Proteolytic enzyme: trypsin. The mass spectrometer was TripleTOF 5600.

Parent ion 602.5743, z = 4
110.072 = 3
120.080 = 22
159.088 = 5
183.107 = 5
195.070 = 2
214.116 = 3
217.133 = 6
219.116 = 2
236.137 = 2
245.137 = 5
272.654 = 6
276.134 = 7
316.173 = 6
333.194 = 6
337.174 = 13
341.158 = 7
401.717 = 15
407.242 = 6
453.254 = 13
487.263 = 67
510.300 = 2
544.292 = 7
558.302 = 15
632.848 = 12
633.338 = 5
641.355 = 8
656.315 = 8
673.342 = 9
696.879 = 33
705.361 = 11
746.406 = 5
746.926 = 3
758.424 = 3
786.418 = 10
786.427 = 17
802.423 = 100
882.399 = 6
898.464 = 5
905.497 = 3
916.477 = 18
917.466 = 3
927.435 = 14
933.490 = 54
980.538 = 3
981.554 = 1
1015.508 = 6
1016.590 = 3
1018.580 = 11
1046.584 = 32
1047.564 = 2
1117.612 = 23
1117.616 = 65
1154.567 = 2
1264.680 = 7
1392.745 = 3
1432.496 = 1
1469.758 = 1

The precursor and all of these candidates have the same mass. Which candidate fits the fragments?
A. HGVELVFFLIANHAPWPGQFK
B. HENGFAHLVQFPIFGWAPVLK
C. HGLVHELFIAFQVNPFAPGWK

Best fit: C

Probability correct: 0.99
Peak assignments: immonium H = 110.072, immonium F = 120.080, b_5 2+ = 272.654, int FQ = 276.134, y_2 = 333.194, b_6 2+ = 337.174, int PGW = 341.158, y_7 2+ = 401.717, b_4 = 407.242, y_4 = 487.263, b_5 = 544.292, y_5 = 558.302, b_11 2+ = 632.848, int PFAPGW = 656.315, b_6 = 673.342, b_12 2+ = 696.879, y_6 = 705.361, b_13 2+ = 746.406, b_7 = 786.427, y_7 = 802.423, a_8 = 905.497, y_8 = 916.477, b_8 = 933.490, a_9 = 1018.580, b_9 = 1046.584, b_10 = 1117.616, b_11 = 1264.680, b_12 = 1392.745